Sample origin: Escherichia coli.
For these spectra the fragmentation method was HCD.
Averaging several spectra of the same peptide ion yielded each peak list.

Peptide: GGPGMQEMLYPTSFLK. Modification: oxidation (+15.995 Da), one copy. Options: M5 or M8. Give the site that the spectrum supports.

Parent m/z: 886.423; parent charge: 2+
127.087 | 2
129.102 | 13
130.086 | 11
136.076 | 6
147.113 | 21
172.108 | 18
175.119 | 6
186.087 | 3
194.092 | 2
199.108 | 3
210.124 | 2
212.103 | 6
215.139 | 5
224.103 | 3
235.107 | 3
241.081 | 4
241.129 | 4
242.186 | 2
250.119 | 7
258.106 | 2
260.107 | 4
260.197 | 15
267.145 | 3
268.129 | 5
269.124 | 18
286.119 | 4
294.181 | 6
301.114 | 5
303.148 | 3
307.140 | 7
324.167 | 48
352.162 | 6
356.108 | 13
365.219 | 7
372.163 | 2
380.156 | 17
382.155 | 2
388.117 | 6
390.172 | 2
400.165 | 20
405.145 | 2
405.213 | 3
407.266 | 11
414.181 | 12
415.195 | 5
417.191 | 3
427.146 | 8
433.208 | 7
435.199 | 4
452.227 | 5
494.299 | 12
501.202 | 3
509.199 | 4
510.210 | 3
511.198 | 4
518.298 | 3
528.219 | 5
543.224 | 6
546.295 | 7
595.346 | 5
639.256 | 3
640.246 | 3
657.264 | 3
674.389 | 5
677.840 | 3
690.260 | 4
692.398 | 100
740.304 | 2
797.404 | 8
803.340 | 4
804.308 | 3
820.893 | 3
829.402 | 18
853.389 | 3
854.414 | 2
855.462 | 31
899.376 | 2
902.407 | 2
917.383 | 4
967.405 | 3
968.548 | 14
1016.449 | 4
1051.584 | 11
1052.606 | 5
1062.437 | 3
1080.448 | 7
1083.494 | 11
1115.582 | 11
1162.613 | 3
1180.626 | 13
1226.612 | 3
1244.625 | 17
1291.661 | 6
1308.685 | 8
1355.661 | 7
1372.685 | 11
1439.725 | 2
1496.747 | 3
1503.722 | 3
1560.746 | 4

The location is M8: GGPGMQEM[Oxidation]LYPTSFLK. Agreement with b5 at 400.165, y9 at 1115.582 and y10 at 1244.625 is found for M8 but not for M5.

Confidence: 0.99
Peak assignments: 129.10 is y1-H2O | 130.09 is y1-NH3 | 136.08 is imm. Y | 147.11 is y1 | 194.09 is b3-H2O | 199.11 is internal-PT | 212.10 is b3 | 235.11 is internal-SF | 241.13 is a4 | 242.19 is y2-H2O | 258.11 is internal-QE | 260.11 is internal-MQ | 260.20 is y2 | 269.12 is b4 | 286.12 is internal-PGM | 372.16 is internal-EM[Oxidation]L-H2O | 382.16 is b5-H2O | 390.17 is internal-EM[Oxidation]L | 400.17 is b5 | 405.15 is internal-QEM[Oxidation] | 407.27 is y3 | 414.18 is internal-PGMQ | 433.21 is internal-PTSF | 494.30 is y4 | 510.21 is b6-H2O | 511.20 is b6-NH3 | 528.22 is b6 | 543.22 is internal-PGMQE | 546.30 is internal-PTSFL | 595.35 is y5 | 639.26 is b7-H2O | 640.25 is b7-NH3 | 657.26 is b7 | 674.39 is y6-H2O | 677.84 is y11-H2O^2 | 690.26 is internal-PGMQEM[Oxidation] | 692.40 is y6 | 740.30 is b8-CH4SO | 797.40 is y14-CH4SO^2 | 804.31 is b8 | 820.89 is y14-NH3^2 | 829.40 is y14^2 | 853.39 is b9-CH4SO | 854.41 is prec-CH4SO^2 | 855.46 is y7 | 899.38 is b9-H2O | 917.38 is b9 | 968.55 is y8 | 1016.45 is b10-CH4SO | 1051.58 is y9-CH4SO | 1062.44 is b10-H2O | 1080.45 is b10 | 1115.58 is y9 | 1180.63 is y10-CH4SO | 1226.61 is y10-H2O | 1244.63 is y10 | 1308.69 is y11-CH4SO | 1355.66 is y11-NH3 | 1372.69 is y11 | 1439.73 is y12-CH4SO | 1496.75 is y13-CH4SO | 1503.72 is y12 | 1560.75 is y13